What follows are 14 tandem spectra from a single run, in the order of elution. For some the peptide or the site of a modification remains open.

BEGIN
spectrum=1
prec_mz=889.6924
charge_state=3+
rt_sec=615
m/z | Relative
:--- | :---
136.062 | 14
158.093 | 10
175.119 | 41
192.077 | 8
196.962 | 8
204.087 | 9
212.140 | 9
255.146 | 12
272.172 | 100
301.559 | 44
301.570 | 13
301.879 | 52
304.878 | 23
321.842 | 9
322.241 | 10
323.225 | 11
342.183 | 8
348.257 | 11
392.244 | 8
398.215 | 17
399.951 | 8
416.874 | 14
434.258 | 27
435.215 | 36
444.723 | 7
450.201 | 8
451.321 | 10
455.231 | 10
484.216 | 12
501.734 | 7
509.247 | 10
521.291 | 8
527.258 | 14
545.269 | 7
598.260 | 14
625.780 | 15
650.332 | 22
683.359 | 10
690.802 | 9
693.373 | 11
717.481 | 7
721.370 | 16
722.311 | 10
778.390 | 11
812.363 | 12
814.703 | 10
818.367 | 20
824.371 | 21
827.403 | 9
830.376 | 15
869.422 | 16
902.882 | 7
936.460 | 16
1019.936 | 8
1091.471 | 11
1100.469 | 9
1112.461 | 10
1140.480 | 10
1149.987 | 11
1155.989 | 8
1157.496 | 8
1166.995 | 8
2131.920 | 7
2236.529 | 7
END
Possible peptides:
* [+304.2071]-ESEAGTGSS[+79.9663]EHEDGEREGS[+79.9663]PR | 60%
* [+304.2071]-ESEAGTGS[+79.9663]SEHEDGEREGS[+79.9663]PR | 35%
Fragment matches, taking the likeliest candidate: 175.119 is y1+ +R | 272.172 is y2+ +P | 434.258 is b1+ +[+304.2071]-E | 521.291 is b2+ +S | 650.332 is b3+ +E | 721.370 is b4+ +A | 778.390 is b5+ +G | 936.460 is b7+ +TG | 158.093 is y1-NH3+ | 255.146 is y2-NH3+ | 398.215 is y4-H3PO4+ | 527.258 is y5-H3PO4+ | 683.359 is y6-H3PO4+ | 342.183 is y6-H3PO4++ | 869.422 is y8-H3PO4+ | 435.215 is y8-H3PO4++ | 625.780 is y11-H3PO4++ | 693.373 is a4+

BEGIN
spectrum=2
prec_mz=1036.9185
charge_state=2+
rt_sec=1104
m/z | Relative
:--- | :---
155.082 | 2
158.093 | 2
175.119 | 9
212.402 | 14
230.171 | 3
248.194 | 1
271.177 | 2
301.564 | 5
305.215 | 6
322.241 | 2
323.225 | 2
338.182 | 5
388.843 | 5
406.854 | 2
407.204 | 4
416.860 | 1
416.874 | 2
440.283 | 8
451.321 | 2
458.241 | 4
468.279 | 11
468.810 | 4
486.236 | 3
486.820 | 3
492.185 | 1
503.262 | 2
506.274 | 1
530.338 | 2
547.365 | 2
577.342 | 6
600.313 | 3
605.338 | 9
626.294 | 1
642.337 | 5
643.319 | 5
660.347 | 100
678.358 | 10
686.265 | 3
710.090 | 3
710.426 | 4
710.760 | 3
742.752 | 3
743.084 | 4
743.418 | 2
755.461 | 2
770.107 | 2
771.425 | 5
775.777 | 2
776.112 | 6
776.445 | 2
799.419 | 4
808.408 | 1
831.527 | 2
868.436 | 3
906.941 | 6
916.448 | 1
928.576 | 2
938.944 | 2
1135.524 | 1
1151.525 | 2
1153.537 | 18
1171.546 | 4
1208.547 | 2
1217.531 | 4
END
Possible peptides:
* [+304.2071]-YHGHS[+79.9663]M[+15.9949]SDPGVS[+79.9663]YR | 70%
* [+304.2071]-YHGHSM[+15.9949]S[+79.9663]DPGVS[+79.9663]YR | 25%
Fragment matches, taking the likeliest candidate: 175.119 is y1+ +R | 338.182 is y2+ +Y | 468.279 is b1+ +[+304.2071]-Y | 605.338 is b2+ +H | 799.419 is b4+ +GH | 158.093 is y1-NH3+ | 407.204 is y3-H3PO4+ | 506.274 is y4-H3PO4+ | 660.347 is y6-H3PO4+ | 868.436 is b5-H3PO4+ | 1217.531 is b8-H3PO4+ | 440.283 is a1+ | 577.342 is a2+ | 771.425 is a4+ | 155.082 is internal-PG | 305.215 is tag ion

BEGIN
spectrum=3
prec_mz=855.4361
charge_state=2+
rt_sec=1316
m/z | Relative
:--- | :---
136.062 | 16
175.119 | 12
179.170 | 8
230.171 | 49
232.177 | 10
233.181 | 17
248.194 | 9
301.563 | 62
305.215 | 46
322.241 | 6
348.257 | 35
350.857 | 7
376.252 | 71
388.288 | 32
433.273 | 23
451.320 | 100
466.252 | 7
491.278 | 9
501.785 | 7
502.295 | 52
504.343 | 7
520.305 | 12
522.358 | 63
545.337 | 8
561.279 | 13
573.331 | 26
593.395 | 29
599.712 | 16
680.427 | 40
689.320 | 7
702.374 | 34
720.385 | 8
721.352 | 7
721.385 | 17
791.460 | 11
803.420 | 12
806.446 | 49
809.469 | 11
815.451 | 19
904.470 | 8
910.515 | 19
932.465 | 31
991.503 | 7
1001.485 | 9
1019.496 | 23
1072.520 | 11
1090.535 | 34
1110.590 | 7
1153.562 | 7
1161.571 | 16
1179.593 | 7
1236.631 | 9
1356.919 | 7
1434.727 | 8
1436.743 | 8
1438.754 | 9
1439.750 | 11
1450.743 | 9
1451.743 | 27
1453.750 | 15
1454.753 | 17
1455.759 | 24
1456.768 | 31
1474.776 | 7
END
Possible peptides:
* [+304.2071]-AGS[+79.9663]AETESAAK[+304.2071] | 95%
Explained intensity: 56%
Order not shown by the fragments: A4-E5
Fragment matches: 451.320 is y1+ +K[+304.2071] | 522.358 is y2+ +A | 593.395 is y3+ +A | 680.427 is y4+ +S | 809.469 is y5+ +E | 910.515 is y6+ +T | 1110.590 is y8+ +AE | 376.252 is b1+ +[+304.2071]-A | 433.273 is b2+ +G | 791.460 is y5-H2O+ | 1236.631 is y10-H3PO4+ | 502.295 is b3-H3PO4+ | 573.331 is b4-H3PO4+ | 702.374 is b5-H3PO4+ | 803.420 is b6-H3PO4+ | 932.465 is b7-H3PO4+ | 1019.496 is b8-H3PO4+ | 1090.535 is b9-H3PO4+ | 1161.571 is b10-H3PO4+ | 348.257 is a1+ | 806.446 is p-H3PO4++ | 305.215 is tag ion

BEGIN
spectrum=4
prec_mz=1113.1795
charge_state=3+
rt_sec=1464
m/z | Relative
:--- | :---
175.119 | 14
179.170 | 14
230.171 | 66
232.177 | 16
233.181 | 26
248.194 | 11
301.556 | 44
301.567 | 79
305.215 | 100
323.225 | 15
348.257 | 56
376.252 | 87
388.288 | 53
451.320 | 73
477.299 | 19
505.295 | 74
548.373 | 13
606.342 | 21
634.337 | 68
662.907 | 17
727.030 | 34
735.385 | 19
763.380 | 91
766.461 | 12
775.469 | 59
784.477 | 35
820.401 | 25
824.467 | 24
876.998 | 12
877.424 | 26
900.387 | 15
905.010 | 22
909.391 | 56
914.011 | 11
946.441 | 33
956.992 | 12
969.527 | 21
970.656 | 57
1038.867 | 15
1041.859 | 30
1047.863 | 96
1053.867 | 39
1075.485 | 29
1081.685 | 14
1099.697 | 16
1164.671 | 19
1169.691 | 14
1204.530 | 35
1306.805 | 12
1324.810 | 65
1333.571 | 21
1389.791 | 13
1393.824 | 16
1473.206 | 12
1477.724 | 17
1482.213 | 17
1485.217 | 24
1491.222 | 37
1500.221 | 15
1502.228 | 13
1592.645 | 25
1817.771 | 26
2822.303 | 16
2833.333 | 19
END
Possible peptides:
* [+304.2071]-AEEEGGS[+79.9663]EEEGSDRS[+79.9663]PQESK[+304.2071]K[+304.2071] | 99%
Explained intensity: 53%
Order not shown by the fragments: S7-S15, P16-Q17, S19-K20
Fragment matches: 451.320 is y1+ +K[+304.2071] | 970.656 is y3+ +SK[+304.2071] | 1099.697 is y4+ +E | 1324.810 is y6+ +PQ | 662.907 is y6++ | 376.252 is b1+ +[+304.2071]-A | 505.295 is b2+ +E | 634.337 is b3+ +E | 763.380 is b4+ +E | 820.401 is b5+ +G | 877.424 is b6+ +G | 1081.685 is y4-H2O+ | 1306.805 is y6-H2O+ | 1393.824 is y7-H3PO4+ | 775.469 is y8-H3PO4++ | 905.010 is y11-H3PO4++ | 969.527 is y12-H3PO4++ | 946.441 is b7-H3PO4+ | 1075.485 is b8-H3PO4+ | 1204.530 is b9-H3PO4+ | 1333.571 is b10-H3PO4+ | 1592.645 is b13-H3PO4+ | 348.257 is a1+ | 477.299 is a2+ | 606.342 is a3+ | 735.385 is a4+ | 305.215 is tag ion

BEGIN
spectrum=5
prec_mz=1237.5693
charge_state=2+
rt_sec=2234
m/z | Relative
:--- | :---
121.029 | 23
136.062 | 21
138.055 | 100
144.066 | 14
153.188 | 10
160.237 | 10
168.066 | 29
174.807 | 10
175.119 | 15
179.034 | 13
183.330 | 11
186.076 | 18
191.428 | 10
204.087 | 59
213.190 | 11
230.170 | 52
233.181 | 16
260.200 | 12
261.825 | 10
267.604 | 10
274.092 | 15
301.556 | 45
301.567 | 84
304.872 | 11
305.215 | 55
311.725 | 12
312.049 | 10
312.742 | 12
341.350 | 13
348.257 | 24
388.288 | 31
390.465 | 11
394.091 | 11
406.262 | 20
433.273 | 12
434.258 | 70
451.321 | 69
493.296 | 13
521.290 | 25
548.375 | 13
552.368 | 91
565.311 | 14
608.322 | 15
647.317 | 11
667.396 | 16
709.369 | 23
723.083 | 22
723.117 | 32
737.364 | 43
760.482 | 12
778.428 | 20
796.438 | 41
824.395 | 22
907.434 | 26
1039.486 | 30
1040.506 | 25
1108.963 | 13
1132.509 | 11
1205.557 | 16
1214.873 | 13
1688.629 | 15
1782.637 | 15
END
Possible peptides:
* [+304.2071]-ESSESTNT[+79.9663]TIEDEDTK[+304.2071] | 55%
* [+304.2071]-ESSESTNTT[+79.9663]IEDEDTK[+304.2071] | 40%
Fragment matches, taking the likeliest candidate: 451.321 is y1+ +K[+304.2071] | 552.368 is y2+ +T | 667.396 is y3+ +D | 796.438 is y4+ +E | 1040.506 is y6+ +ED | 434.258 is b1+ +[+304.2071]-E | 521.290 is b2+ +S | 608.322 is b3+ +S | 737.364 is b4+ +E | 824.395 is b5+ +S | 1039.486 is b7+ +TN | 778.428 is y4-H2O+ | 907.434 is b6-H2O+ | 406.262 is a1+ | 493.296 is a2+ | 709.369 is a4+ | 305.215 is tag ion

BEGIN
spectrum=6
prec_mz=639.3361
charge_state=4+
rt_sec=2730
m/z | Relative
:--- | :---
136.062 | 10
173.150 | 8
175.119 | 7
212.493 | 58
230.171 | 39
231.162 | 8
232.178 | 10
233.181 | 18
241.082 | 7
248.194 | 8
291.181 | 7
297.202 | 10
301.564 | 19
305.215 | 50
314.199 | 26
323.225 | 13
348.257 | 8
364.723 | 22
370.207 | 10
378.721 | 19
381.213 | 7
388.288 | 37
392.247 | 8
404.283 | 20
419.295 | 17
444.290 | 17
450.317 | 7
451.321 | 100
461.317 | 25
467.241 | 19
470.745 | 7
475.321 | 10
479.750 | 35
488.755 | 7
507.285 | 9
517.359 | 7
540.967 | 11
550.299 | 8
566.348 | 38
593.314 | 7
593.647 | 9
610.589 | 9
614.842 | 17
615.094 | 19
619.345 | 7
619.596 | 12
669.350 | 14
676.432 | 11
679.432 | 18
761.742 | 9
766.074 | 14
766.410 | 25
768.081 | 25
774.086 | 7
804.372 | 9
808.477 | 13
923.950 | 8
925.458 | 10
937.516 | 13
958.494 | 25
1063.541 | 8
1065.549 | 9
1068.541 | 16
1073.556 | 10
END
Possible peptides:
* [+304.2071]-RPS[+79.9663]ESDK[+304.2071]EEELDK[+304.2071] | 98%
Explained intensity: 38%
Order not shown by the fragments: P2-E8
Fragment matches: 451.321 is y1+ +K[+304.2071] | 566.348 is y2+ +D | 679.432 is y3+ +L | 808.477 is y4+ +E | 937.516 is y5+ +E | 461.317 is b1+ +[+304.2071]-R | 231.162 is b1++ | 314.199 is b3-H3PO4++ | 378.721 is b4-H3PO4++ | 958.494 is b6-H3PO4+ | 479.750 is b6-H3PO4++ | 614.842 is p-H3PO4++++ | 305.215 is tag ion | 615.094 is p-H3PO4++++ isotope

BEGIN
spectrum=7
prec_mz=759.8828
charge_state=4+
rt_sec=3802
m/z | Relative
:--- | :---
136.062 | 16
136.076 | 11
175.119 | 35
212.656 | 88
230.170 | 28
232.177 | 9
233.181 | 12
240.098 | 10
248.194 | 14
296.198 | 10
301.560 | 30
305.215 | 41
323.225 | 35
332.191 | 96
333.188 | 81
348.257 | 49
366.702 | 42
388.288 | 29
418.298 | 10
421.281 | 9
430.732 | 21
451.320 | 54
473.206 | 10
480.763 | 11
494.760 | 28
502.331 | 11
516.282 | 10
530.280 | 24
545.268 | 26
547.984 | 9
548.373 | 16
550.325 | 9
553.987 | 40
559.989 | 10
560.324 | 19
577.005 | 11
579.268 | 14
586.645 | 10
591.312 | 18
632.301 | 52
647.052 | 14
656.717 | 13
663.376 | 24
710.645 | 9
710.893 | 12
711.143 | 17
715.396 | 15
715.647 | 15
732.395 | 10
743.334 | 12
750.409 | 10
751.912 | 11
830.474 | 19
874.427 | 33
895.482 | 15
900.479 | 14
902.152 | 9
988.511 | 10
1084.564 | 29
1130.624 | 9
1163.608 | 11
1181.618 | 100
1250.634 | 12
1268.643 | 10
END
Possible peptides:
* [+304.2071]-RSDS[+79.9663]QQAVK[+304.2071]S[+79.9663]PPLLESPDASR | 99%
Explained intensity: 49%
Order not shown by the fragments: R1-D3, S4-A7, V8-S10, P12-L13, L14-E15, P17-D18, A19-S20
Fragment matches: 175.119 is y1+ +R | 333.188 is y3+ +AS | 545.268 is y5+ +PD | 632.301 is y6+ +S | 874.427 is y8+ +LE | 1084.564 is y10+ +PL | 1181.618 is y11+ +P | 591.312 is y11++ | 663.376 is b3+ +[+304.2071]-RSD | 332.191 is b3++ | 579.268 is b7++ | 743.334 is y7-H2O+ | 1163.608 is y11-H2O+ | 1250.634 is y12-H3PO4+ | 732.395 is b4-H3PO4+ | 366.702 is b4-H3PO4++ | 430.732 is b5-H3PO4++ | 988.511 is b6-H3PO4+ | 494.760 is b6-H3PO4++ | 530.280 is b7-H3PO4++ | 421.281 is internal-PPLL | 550.325 is internal-PPLLE | 305.215 is tag ion

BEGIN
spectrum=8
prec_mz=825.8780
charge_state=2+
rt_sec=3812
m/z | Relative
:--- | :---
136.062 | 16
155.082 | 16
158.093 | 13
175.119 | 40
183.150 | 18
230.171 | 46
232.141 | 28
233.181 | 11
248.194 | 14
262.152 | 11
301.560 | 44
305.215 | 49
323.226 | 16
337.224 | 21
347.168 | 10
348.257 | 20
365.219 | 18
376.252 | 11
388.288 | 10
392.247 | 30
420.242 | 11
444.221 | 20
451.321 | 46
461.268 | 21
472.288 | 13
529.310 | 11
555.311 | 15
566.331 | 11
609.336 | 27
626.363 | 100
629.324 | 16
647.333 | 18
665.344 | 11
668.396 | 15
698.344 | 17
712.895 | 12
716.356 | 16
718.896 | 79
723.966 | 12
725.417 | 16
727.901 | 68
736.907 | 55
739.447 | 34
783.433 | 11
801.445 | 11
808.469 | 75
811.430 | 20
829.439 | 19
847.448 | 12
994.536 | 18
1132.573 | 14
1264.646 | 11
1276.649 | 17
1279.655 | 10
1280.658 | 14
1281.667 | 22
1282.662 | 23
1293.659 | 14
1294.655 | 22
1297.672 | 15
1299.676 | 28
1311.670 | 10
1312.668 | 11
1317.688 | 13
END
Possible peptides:
* [+304.2071]-SS[+79.9663]ADS[+79.9663]LPGPISR | 98%
Explained intensity: 32%
Order not shown by the fragments: S2-S5, P9-I10
Fragment matches: 175.119 is y1+ +R | 262.152 is y2+ +S | 472.288 is y4+ +PI | 529.310 is y5+ +G | 626.363 is y6+ +P | 739.447 is y7+ +L | 392.247 is b1+ +[+304.2071]-S | 158.093 is y1-NH3+ | 609.336 is y6-NH3+ | 808.469 is y8-H3PO4+ | 994.536 is y10-H3PO4+ | 461.268 is b2-H3PO4+ | 647.333 is b4-H3PO4+ | 365.219 is internal-LPGP | 305.215 is tag ion

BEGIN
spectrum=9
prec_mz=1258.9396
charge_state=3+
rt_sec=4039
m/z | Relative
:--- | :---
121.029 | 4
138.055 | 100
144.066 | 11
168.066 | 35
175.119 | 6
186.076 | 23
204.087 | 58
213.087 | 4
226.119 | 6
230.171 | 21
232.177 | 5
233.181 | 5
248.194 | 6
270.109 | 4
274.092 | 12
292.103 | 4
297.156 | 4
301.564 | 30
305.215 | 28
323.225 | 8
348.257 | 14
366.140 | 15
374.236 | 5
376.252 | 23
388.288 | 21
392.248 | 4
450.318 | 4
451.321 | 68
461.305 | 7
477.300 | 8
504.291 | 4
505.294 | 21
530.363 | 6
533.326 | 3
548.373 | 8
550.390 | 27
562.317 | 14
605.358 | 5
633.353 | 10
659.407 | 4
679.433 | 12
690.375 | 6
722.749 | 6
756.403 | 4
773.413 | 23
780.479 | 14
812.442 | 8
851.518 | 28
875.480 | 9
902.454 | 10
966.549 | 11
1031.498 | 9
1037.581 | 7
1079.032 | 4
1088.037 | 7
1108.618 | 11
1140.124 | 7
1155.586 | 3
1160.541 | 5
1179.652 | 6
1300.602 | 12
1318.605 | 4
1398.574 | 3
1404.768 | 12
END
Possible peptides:
* [+304.2071]-AEGAGT[+79.9663]EEEGT[+79.9663]PK[+304.2071]ESEPQAAADATEVK[+304.2071] | 85%
* [+304.2071]-AEGAGT[+79.9663]EEEGTPK[+304.2071]ES[+79.9663]EPQAAADATEVK[+304.2071] | 10%
Explained intensity: 47%
Order not shown by the fragments: T6-T11, P12-E16, P17-Q18
Fragment matches, taking the likeliest candidate: 451.321 is y1+ +K[+304.2071] | 550.390 is y2+ +V | 679.433 is y3+ +E | 780.479 is y4+ +T | 851.518 is y5+ +A | 966.549 is y6+ +D | 1037.581 is y7+ +A | 1108.618 is y8+ +A | 1179.652 is y9+ +A | 1404.768 is y11+ +PQ | 1140.124 is y16++ | 376.252 is b1+ +[+304.2071]-A | 505.294 is b2+ +E | 562.317 is b3+ +G | 633.353 is b4+ +A | 690.375 is b5+ +G | 773.413 is b6-H3PO4+ | 902.454 is b7-H3PO4+ | 1031.498 is b8-H3PO4+ | 1160.541 is b9-H3PO4+ | 1398.574 is b11-H3PO4+ | 348.257 is a1+ | 477.300 is a2+ | 605.358 is a4+ | 226.119 is internal-PQ | 297.156 is internal-PQA | 530.363 is internal-PK[+304.2071] | 659.407 is internal-PK[+304.2071]E | 875.480 is internal-PK[+304.2071]ESE | 305.215 is tag ion

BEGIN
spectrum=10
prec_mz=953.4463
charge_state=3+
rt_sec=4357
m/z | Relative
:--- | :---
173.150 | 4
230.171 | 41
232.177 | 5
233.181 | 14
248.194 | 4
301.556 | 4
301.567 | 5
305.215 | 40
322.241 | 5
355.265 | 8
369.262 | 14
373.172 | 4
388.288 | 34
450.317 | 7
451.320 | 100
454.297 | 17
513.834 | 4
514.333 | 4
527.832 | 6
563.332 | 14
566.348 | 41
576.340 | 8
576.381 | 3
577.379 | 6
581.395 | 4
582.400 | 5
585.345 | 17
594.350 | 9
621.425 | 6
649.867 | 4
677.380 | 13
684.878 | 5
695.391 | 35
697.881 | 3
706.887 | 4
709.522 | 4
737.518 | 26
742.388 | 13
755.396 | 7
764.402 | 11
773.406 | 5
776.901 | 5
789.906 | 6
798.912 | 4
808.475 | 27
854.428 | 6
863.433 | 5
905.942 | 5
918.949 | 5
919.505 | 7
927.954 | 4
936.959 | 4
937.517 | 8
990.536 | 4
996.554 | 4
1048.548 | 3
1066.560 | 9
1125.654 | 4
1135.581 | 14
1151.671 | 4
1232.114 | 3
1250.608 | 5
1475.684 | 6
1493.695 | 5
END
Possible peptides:
* [+304.2071]-K[+304.2071]TS[+79.9663]FDENDS[+79.9663]EELEDK[+304.2071] | 85%
* [+304.2071]-K[+304.2071]T[+79.9663]SFDENDS[+79.9663]EELEDK[+304.2071] | 15%
Explained intensity: 56%
Order not shown by the fragments: T2-S9
Fragment matches, taking the likeliest candidate: 451.320 is y1+ +K[+304.2071] | 566.348 is y2+ +D | 695.391 is y3+ +E | 808.475 is y4+ +L | 937.517 is y5+ +E | 1066.560 is y6+ +E | 737.518 is b1+ +[+304.2071]-K[+304.2071] | 369.262 is b1++ | 677.380 is y3-H2O+ | 919.505 is y5-H2O+ | 1048.548 is y6-H2O+ | 1135.581 is y7-H3PO4+ | 454.297 is b3-H3PO4++ | 527.832 is b4-H3PO4++ | 585.345 is b5-H3PO4++ | 649.867 is b6-H3PO4++ | 706.887 is b7-H3PO4++ | 764.402 is b8-H3PO4++ | 709.522 is a1+ | 305.215 is tag ion

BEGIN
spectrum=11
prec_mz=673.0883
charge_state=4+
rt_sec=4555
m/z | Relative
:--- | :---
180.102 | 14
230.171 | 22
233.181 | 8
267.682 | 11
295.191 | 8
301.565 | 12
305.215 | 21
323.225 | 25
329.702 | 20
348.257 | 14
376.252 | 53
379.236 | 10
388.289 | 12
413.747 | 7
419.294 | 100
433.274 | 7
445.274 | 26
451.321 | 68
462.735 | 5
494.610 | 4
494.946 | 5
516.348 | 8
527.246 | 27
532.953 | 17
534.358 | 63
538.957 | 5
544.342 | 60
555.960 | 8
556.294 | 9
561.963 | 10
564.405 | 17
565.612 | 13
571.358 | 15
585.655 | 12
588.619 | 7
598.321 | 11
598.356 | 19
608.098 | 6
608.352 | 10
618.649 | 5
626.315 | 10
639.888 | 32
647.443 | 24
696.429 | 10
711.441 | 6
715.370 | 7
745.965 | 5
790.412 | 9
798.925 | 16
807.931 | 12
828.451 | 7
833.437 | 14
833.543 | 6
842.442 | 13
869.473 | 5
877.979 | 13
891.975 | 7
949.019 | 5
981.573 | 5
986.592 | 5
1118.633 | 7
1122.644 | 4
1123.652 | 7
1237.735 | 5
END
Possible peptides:
* [+304.2071]-QRS[+79.9663]VS[+79.9663]QERLEDSVLM[+15.9949]K[+304.2071] | 70%
* [+304.2071]-QRS[+79.9663]VSQERLEDS[+79.9663]VLM[+15.9949]K[+304.2071] | 30%
Fragment matches, taking the likeliest candidate: 451.321 is y1+ +K[+304.2071] | 598.356 is y2+ +M[+15.9949] | 711.441 is y3+ +L | 433.274 is b1+ +[+304.2071]-Q | 295.191 is b2++ +R | 534.358 is y2-CH4SO+ | 647.443 is y3-CH4SO+ | 833.543 is y5-CH4SO+ | 571.358 is b2-H2O+ | 329.702 is b3-H3PO4++ | 379.236 is b4-H3PO4++ | 462.735 is b5-H3PO4++ | 305.215 is tag ion

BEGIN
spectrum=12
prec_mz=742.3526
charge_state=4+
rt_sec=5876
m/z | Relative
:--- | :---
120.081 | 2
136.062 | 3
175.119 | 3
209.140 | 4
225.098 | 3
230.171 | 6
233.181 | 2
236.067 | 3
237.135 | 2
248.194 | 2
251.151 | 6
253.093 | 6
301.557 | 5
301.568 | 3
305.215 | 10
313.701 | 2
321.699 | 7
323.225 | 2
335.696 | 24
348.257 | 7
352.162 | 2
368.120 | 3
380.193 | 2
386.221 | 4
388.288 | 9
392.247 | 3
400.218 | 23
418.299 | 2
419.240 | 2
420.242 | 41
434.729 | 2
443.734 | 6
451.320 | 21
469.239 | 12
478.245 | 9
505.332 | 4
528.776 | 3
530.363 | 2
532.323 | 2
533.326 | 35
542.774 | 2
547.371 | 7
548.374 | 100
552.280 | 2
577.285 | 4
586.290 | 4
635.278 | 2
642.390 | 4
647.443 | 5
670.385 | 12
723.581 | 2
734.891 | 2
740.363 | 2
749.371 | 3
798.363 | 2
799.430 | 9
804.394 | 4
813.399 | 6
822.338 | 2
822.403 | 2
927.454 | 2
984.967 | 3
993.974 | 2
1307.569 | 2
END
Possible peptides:
* [+304.2071]-DLHESS[+79.9663]FSLSGS[+79.9663]QIDDHVPK[+304.2071] | 40%
* [+304.2071]-DLHES[+79.9663]SFSLSGS[+79.9663]QIDDHVPK[+304.2071] | 25%
* [+304.2071]-DLHESS[+79.9663]FSLS[+79.9663]GSQIDDHVPK[+304.2071] | 10%
* [+304.2071]-DLHESS[+79.9663]FS[+79.9663]LSGSQIDDHVPK[+304.2071] | 5%
Fragment matches, taking the likeliest candidate: 451.320 is y1+ +K[+304.2071] | 548.374 is y2+ +P | 647.443 is y3+ +V | 419.240 is y8+++ | 740.363 is y10++ +GS[+79.9663] | 420.242 is b1+ +[+304.2071]-D | 533.326 is b2+ +L | 670.385 is b3+ +H | 335.696 is b3++ | 799.430 is b4+ +E | 400.218 is b4++ | 443.734 is b5++ +S | 530.363 is y2-H2O+ | 734.891 is y11-H3PO4++ | 434.729 is b5-H2O++ | 478.245 is b6-H3PO4++ | 635.278 is b8-H2O++ | 392.247 is a1+ | 505.332 is a2+ | 642.390 is a3+ | 209.140 is internal-HV-CO | 225.098 is internal-DH-CO | 237.135 is internal-HV | 251.151 is internal-LH | 253.093 is internal-DH | 352.162 is internal-DHV | 368.120 is internal-DDH | 380.193 is internal-LHE | 120.081 is imm(F) | 305.215 is tag ion

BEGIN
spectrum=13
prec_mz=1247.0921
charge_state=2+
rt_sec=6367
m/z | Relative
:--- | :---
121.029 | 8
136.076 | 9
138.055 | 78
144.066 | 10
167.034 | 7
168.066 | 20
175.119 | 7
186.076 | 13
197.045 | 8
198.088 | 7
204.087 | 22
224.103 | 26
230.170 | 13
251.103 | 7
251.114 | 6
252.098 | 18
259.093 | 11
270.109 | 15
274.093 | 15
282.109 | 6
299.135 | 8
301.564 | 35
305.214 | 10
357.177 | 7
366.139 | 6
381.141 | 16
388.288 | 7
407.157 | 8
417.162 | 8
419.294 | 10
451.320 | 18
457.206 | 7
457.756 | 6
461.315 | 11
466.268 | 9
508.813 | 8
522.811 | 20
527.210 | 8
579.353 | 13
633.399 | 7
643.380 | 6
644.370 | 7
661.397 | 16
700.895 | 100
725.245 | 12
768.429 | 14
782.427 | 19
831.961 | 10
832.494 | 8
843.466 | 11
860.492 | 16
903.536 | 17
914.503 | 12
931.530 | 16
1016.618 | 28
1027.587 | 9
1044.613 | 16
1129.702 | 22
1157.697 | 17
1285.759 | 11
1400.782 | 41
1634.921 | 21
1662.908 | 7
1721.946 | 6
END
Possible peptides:
* [+304.2071]-RAEAQALLQDYVSTQS[+79.9663]AEE | 55%
* [+304.2071]-RAEAQALLQDYVS[+79.9663]TQSAEE | 25%
* [+304.2071]-RAEAQALLQDYVST[+79.9663]QSAEE | 15%
Fragment matches, taking the likeliest candidate: 461.315 is b1+ +[+304.2071]-R | 661.397 is b3+ +AE | 860.492 is b5+ +AQ | 931.530 is b6+ +A | 1044.613 is b7+ +L | 1157.697 is b8+ +L | 1285.759 is b9+ +Q | 643.380 is b9++ | 1400.782 is b10+ +D | 700.895 is b10++ | 782.427 is b11++ +Y | 1662.908 is b12+ +V | 831.961 is b12++ | 259.093 is y2-H2O+ | 417.162 is y4-H3PO4+ | 644.370 is b3-NH3+ | 843.466 is b5-NH3+ | 914.503 is b6-NH3+ | 1027.587 is b7-NH3+ | 633.399 is a3+ | 832.494 is a5+ | 903.536 is a6+ | 1016.618 is a7+ | 1129.702 is a8+ | 1634.921 is a12+ | 357.177 is internal-LQD | 407.157 is internal-QDY | 136.076 is imm(Y) | 305.214 is tag ion

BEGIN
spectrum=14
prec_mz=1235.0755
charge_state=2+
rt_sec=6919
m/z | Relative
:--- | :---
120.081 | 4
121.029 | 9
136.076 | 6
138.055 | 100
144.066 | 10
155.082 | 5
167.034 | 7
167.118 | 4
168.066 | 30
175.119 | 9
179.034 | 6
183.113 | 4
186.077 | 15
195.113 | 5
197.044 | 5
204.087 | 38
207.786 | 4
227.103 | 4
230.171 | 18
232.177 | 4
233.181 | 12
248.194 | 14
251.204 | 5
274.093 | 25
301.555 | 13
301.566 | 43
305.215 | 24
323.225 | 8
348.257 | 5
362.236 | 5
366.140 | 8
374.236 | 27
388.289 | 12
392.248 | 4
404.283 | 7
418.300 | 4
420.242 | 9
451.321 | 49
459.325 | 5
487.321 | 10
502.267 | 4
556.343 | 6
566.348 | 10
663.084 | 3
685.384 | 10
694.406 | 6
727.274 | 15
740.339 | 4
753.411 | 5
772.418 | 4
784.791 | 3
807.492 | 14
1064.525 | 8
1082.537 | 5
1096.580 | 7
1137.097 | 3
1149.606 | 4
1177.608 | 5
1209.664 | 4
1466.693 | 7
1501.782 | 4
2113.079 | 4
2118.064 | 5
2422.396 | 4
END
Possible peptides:
* [+304.2071]-S[+79.9663]LSES[+79.9663]YELSSDLQDK[+304.2071] | 40%
* [+304.2071]-S[+79.9663]LS[+79.9663]ESYELSSDLQDK[+304.2071] | 30%
* [+304.2071]-SLS[+79.9663]ES[+79.9663]YELSSDLQDK[+304.2071] | 15%
* [+304.2071]-S[+79.9663]LSESY[+79.9663]ELSSDLQDK[+304.2071] | 5%
Fragment matches, taking the likeliest candidate: 451.321 is y1+ +K[+304.2071] | 566.348 is y2+ +D | 694.406 is y3+ +Q | 807.492 is y4+ +L | 1096.580 is y7+ +SSD | 1209.664 is y8+ +L | 1501.782 is y10+ +YE | 487.321 is b2-H3PO4+ | 136.076 is imm(Y) | 305.215 is tag ion

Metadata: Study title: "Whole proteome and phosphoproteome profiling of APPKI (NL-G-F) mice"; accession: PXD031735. Material from Mus musculus was analysed. Sample details: material: brain. The digesting enzyme was trypsin. Peptides were fragmented with HCD and the spectra were recorded on Q Exactive HF.